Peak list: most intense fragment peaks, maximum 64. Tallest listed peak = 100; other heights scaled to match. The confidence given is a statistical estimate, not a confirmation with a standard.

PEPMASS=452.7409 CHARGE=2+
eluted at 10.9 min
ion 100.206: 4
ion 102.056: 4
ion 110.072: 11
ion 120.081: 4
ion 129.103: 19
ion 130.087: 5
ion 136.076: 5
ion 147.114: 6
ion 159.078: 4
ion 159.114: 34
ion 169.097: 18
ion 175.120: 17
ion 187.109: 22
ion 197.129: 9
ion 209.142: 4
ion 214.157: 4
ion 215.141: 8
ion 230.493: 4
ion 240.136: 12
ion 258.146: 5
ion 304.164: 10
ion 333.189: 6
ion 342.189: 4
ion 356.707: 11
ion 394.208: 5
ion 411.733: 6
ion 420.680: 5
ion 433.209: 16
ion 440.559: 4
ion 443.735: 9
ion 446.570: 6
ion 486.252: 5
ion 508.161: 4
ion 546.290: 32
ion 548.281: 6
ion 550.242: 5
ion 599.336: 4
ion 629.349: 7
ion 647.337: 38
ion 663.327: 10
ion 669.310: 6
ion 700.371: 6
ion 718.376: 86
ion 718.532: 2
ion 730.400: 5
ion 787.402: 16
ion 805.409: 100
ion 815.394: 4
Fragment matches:
102.06 → immonium E
159.08 → int SA
159.11 → a2
169.10 → b2-18
175.12 → y1
187.11 → b2
197.13 → int TI-18
215.14 → int TI
240.14 → b3-18
258.15 → b3
304.16 → y2
394.21 → y7-18^2+
433.21 → y3
443.74 → precursor-18^2+
546.29 → y4
647.34 → y5
700.37 → y6-18
718.38 → y6
787.40 → y7-18
805.41 → y7
First choice: VSATIEER
Est. probability: 99%
Not ruled out: nothing close
Molecular formula: C37H65N11O15
Theoretical neutral mass: 903.4662 Da
Precursor mass error: +1.2 ppm
Intensity explained: 73%
Cleavages seen: 7 of 7
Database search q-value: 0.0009
Protein match: Chemotaxis protein MotB (SAMN02745219_02753, A0A1M6K0Y9)
Measured neutral mass: 903.467 Da
Residues whose order the peaks leave open: none

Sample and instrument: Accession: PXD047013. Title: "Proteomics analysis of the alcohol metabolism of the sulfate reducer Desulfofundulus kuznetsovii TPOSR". Sample species: Desulfofundulus sp. TPOSR. Conditions of this sample: strain: TPOSR (DSM 110707); genome: GCF_011393055.1; material: cells; treatment: methanol (20 mM) as electron donor; time: mid-exponential phase. The digestion used trypsin. MS2 spectra: HCD, acquired on Orbitrap Exploris 480.